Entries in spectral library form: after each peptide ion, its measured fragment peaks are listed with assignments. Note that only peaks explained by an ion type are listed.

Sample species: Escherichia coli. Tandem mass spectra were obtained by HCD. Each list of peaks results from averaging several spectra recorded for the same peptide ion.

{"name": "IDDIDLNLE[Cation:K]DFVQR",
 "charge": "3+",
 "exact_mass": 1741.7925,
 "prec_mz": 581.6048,
 "peak_list": {"101.0708": [123, "Imm-Q"], "112.0869": [177, "Imm-R-NH3"], "120.0807": [771, "Imm-F"], "158.0922": [162, "y1-NH3"], "175.1189": [999, "y1"], "201.1231": [358, "a2"], "286.1511": [198, "y2-NH3"], "303.1773": [224, "y2"], "395.1242": [95, "NLE[Cation:K] internal"], "402.2449": [200, "y3"], "521.2201": [200, "y8-NH3^2"], "529.7297": [116, "y8^2"], "549.3146": [648, "y4"], "577.2693": [158, "y9-H2O^2"], "577.7658": [179, "y9-NH3^2"], "578.2599": [84, "y9-NH3^2 isotope"], "586.2747": [588, "y9^2"], "635.2767": [169, "y10-NH3^2"], "643.7888": [205, "y10^2"], "647.3160": [326, "y5-NH3"], "664.3445": [292, "y5"], "691.3240": [194, "y11-H2O^2"], "700.3287": [376, "y11^2"], "749.3305": [169, "y12-NH3^2"], "757.8445": [210, "y12^2"], "806.3529": [139, "y13-H2O^2"], "815.3545": [210, "y13^2"]}}
Probability correct: 99%

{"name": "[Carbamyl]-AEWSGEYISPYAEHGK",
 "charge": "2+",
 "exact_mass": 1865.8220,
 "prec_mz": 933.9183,
 "peak_list": {"102.0552": [37, "Imm-E"], "110.0714": [84, "Imm-H"], "115.0502": [165, "b1"], "129.1021": [147, "y1-H2O"], "130.0862": [23, "y1-NH3"], "136.0755": [66, "Imm-Y"], "147.1126": [73, "y1"], "159.0915": [999, "Imm-W"], "201.0861": [39, "AE internal"], "204.1336": [83, "y2"], "244.0921": [167, "b2"], "274.1197": [35, "WS internal"], "316.1265": [24, "EW internal"], "341.1929": [302, "y3"], "402.1759": [106, "a3"], "430.1717": [245, "b3"], "452.2231": [23, "y4-H2O"], "460.1798": [86, "EWSG internal"], "461.1977": [29, "PYAE internal"], "470.2352": [98, "y4"], "517.2052": [140, "b4"], "541.2732": [87, "y5"], "556.2143": [117, "b5-H2O"], "703.2651": [71, "b6"], "719.3318": [27, "y13^2"], "783.3729": [28, "y7-H2O"], "801.3887": [387, "y7"], "870.4022": [39, "y8-H2O"], "888.4198": [583, "y8"], "1001.5037": [230, "y9"], "1164.5698": [237, "y10"], "1350.6301": [231, "y12"], "1437.6503": [215, "y13"], "1623.7242": [25, "y14"]}}
Probability correct: 99%